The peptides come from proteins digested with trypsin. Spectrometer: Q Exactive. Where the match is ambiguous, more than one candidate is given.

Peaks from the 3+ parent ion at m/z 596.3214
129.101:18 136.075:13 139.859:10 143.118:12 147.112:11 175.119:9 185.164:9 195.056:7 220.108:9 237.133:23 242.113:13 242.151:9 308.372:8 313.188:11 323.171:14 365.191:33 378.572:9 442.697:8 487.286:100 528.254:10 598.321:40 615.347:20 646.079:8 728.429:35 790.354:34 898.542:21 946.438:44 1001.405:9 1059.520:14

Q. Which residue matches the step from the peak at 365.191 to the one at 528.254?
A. Taking the difference yields 163.063, in agreement with tyrosine (Y), residue mass 163.063.

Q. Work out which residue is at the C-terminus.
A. Lysine, i.e. K.

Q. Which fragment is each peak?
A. 147.112: y1; 487.286: y5; 615.347: y6; 728.429: y7; 898.542: y9; 237.133: b2; 365.191: b3; 528.254: b4; 790.354: b6; 946.438: b8; 1059.520: b9; 129.101: y1-H2O; 598.321: y6-NH3; 242.113: internal PGS; 242.151: internal IQ; 136.075: immonium Y

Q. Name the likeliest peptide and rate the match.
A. VHQYFN[+0.9840]VGLIQPGSVK
Assignment confidence: 95%

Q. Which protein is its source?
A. Complement C3 (C3, P01027), residues 1463 to 1478.

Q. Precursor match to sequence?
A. Compared with the calculated m/z (596.3211), the error amounts to +0.6 ppm.